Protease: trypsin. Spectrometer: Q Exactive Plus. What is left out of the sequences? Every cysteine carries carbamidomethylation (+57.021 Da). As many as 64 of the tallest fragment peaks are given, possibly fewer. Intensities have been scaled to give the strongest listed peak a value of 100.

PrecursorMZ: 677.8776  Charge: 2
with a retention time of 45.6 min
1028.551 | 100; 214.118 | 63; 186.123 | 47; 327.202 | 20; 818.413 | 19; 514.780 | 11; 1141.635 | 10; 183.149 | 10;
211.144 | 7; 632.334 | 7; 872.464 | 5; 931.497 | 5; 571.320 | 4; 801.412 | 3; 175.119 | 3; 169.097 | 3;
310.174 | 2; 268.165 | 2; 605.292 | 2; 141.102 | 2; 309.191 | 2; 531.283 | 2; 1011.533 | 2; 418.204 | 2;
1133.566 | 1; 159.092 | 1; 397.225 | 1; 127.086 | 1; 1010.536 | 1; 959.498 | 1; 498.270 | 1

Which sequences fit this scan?
NVIPIWTLNER
How sure: 0.99

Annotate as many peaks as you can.
159.09 immonium W; 175.12 y1; 183.15 internal IP-CO; 186.12 a2; 211.14 internal IP; 214.12 b2; 309.19 b3-H2O; 310.17 b3-NH3; 327.20 b3; 397.23 internal PIW; 418.20 y3; 498.27 internal PIWT; 514.78 y8++; 531.28 y4; 571.32 y9++; 632.33 y5; 818.41 y6; 931.50 y7; 1010.54 y8-H2O; 1011.53 y8-NH3; 1028.55 y8; 1141.64 y9
Likely co-fragmented peptide: DKFDVPVVSSSPVQELMR (3+), giving 605.29 b5; 801.41 b7; 872.46 y7; 959.50 y8; 1133.57 y10